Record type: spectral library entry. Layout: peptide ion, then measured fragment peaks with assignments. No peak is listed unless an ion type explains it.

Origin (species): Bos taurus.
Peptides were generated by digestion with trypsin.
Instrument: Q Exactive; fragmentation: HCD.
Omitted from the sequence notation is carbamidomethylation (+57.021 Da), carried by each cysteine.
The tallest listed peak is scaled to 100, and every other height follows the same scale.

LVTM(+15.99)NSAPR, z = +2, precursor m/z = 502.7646
- m/z 173.129, relInt 16, label internal VT-CO
- m/z 175.119, relInt 14, label y(1)
- m/z 185.165, relInt 100, label a(2)
- m/z 201.124, relInt 11, label internal VT
- m/z 207.114, relInt 33, label y(4)-NH3++
- m/z 213.160, relInt 34, label b(2)
- m/z 249.091, relInt 16, label internal TM(+15.99)
- m/z 272.172, relInt 24, label y(2)
- m/z 343.211, relInt 10, label y(3)
- m/z 364.687, relInt 10, label y(7)-CH4SO++
- m/z 396.687, relInt 47, label y(7)++
- m/z 430.243, relInt 19, label y(4)
- m/z 437.218, relInt 13, label y(8)-H2O++
- m/z 493.759, relInt 24, label precursor-H2O++
- m/z 544.284, relInt 69, label y(5)
- m/z 627.319, relInt 12, label y(6)-CH4SO
- m/z 691.320, relInt 30, label y(6)
- m/z 728.368, relInt 81, label y(7)-CH4SO
- m/z 792.368, relInt 100, label y(7)
Match confidence: high, 99%

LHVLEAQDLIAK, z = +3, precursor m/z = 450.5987
- m/z 147.113, relInt 70, label y(1)
- m/z 185.129, relInt 13, label internal IA
- m/z 201.123, relInt 20, label y(2)-NH3
- m/z 218.151, relInt 69, label y(2)
- m/z 229.119, relInt 24, label internal DL
- m/z 251.150, relInt 65, label b(2)
- m/z 331.235, relInt 37, label y(3)
- m/z 342.203, relInt 20, label internal VLE
- m/z 350.219, relInt 98, label b(3)
- m/z 444.319, relInt 35, label y(4)
- m/z 463.304, relInt 46, label b(4)
- m/z 559.345, relInt 100, label y(5)
- m/z 592.347, relInt 71, label b(5)
- m/z 663.384, relInt 28, label b(6)
- m/z 670.375, relInt 51, label y(6)-NH3
- m/z 687.406, relInt 22, label y(6)
Match confidence: high, 99%

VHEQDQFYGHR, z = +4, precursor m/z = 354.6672
- m/z 175.119, relInt 68, label y(1)
- m/z 185.104, relInt 14, label y(3)++
- m/z 237.135, relInt 33, label b(2)
- m/z 266.635, relInt 37, label y(4)++
- m/z 312.178, relInt 22, label y(2)
- m/z 340.169, relInt 18, label y(5)++
- m/z 366.176, relInt 21, label b(3)
- m/z 369.199, relInt 100, label y(3)
- m/z 395.687, relInt 33, label y(6)-NH3++
- m/z 476.229, relInt 18, label b(4)-H2O
- m/z 532.261, relInt 38, label y(4)
- m/z 609.261, relInt 12, label b(5)
Match confidence: high, 99%